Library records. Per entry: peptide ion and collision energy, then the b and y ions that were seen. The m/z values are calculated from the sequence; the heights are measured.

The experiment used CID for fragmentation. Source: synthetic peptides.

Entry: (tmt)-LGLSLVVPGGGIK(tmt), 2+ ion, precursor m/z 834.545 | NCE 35
343.254 10 b1
376.276 21 y1
400.276 7 b2
489.360 8 y2
513.360 9 b3
546.381 6 y3
600.392 14 b4
603.403 5 y4
660.424 8 y5
663.421 2 y12++
713.476 27 b5
757.477 100 y6
812.544 48 b6
856.545 27 y7
911.613 55 b7
955.614 14 y8
1008.665 1 b8
1065.687 1 b9
1068.698 7 y9
1122.708 5 b10
1155.730 8 y10
1179.730 2 b11
1268.814 2 y11
1292.814 6 b12
1325.835 16 y12

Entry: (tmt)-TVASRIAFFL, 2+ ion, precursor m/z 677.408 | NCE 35
279.170 13 y2
331.218 21 b1
372.732 24 b5++
383.734 1 y6++
426.239 1 y3
429.274 11 b6++
430.286 20 b2
462.769 2 y8++
464.793 33 b7++
497.276 1 y4
501.323 20 b3
512.303 3 y9++
538.327 75 b8++
588.355 10 b4
610.360 5 y5
611.861 100 b9++
744.457 8 b5
766.461 4 y6
853.493 13 y7
857.541 3 b6
924.530 33 y8
928.578 12 b7
1023.599 44 y9
1075.646 20 b8
1222.715 2 b9

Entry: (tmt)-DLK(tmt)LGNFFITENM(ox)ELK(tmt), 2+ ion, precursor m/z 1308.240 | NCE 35
376.276 7 y1
489.360 13 y2
815.539 27 b3
879.481 7 y5
928.623 20 b4
1064.063 7 b14++
1099.688 20 b6
1109.571 13 y7
1120.605 13 b15++
1136.145 100 y15++
1222.655 13 y8
1246.756 20 b7
1393.824 20 b8
1506.908 27 b9
1607.956 7 b10
1687.856 20 y12
1736.999 27 b11
1800.940 13 y13
1851.042 7 b12

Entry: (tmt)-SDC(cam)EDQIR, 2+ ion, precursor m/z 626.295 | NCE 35
288.203 2 y2
317.202 4 b1
416.262 75 y3
432.229 39 b2
531.289 19 y4
592.260 10 b3
660.331 2 y5
721.302 24 b4
820.362 40 y6
836.329 100 b5
935.389 6 y7
964.388 25 b6
1077.472 13 b7

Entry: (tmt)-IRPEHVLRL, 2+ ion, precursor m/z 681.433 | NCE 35
288.203 2 y2
343.254 5 b1
363.229 1 b4++
401.287 2 y3
431.758 5 b5++
432.259 2 y7++
481.293 16 b6++
499.355 12 b2
500.355 5 y4
510.309 3 y8++
537.835 16 b7++
596.408 4 b3
615.885 100 b8++
637.414 46 y5
725.451 36 b4
862.510 5 b5
863.510 25 y7
961.578 6 b6
1074.662 12 b7

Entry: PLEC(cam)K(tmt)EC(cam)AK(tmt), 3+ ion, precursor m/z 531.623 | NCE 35
211.144 15 b2
304.175 2 y3++
340.187 18 b3
376.276 35 y1
429.241 33 b5++
447.313 39 y2
493.763 46 b6++
500.217 15 b4
547.326 28 y5++
573.778 24 b7++
607.344 41 y3
609.296 16 b8++
627.341 55 y6++
691.862 100 y7++
736.386 21 y4
748.404 29 y8++
857.475 1 b5
986.518 2 b6

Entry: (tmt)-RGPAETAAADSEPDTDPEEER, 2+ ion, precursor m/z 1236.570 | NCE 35
433.204 4 y3
659.299 100 y5
740.425 3 b5
875.374 16 y7
907.424 2 b16++
1054.584 1 b9
1087.454 12 y9
1149.514 2 b20++
1169.611 51 b10
1303.528 31 y11
1385.686 14 b12
1418.555 1 y12
1597.766 29 b14
1732.714 2 y16
1813.840 89 b16

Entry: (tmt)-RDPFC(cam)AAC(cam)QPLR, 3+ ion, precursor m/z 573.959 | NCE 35
175.119 7 y1
193.639 6 b1++
251.153 51 b2++
288.203 1 y2
337.176 3 y5++
373.213 6 b4++
385.256 100 y3
386.271 9 b1
408.213 8 y7++
453.229 21 b5++
488.747 16 b6++
501.298 17 b2
513.314 8 y4
524.266 27 b7++
561.763 5 y9++
604.281 16 b8++
610.289 12 y10++
668.310 68 b9++
673.345 23 y5
716.837 17 b10++
744.382 27 y6
745.419 16 b4
773.379 43 b11++
815.419 26 y7
975.450 13 y8
976.487 6 b6
1047.524 2 b7
1219.571 26 y10

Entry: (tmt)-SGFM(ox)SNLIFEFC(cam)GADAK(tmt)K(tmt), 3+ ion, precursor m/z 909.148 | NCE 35
376.276 50 y1
402.789 100 y3++
524.332 17 y6++
604.347 17 y7++
677.881 33 y8++
733.534 17 y2
742.403 17 y9++
804.571 33 y3
815.937 33 y10++
869.402 33 b6
872.479 17 y11++
919.598 17 y4
982.487 17 b7
1047.656 17 y6
1095.571 17 b8
1175.584 33 b17++
1207.687 17 y7

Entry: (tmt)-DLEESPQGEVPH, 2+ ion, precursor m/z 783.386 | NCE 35
253.130 20 y2
345.197 2 b1
352.198 2 y3
458.281 2 b2
538.262 2 y5
587.324 7 b3
716.366 15 b4
763.373 4 y7
803.398 23 b5
850.405 4 y8
979.448 2 y9
1028.510 8 b7
1085.531 3 b8
1214.574 27 b9
1221.575 2 y11
1313.642 100 b10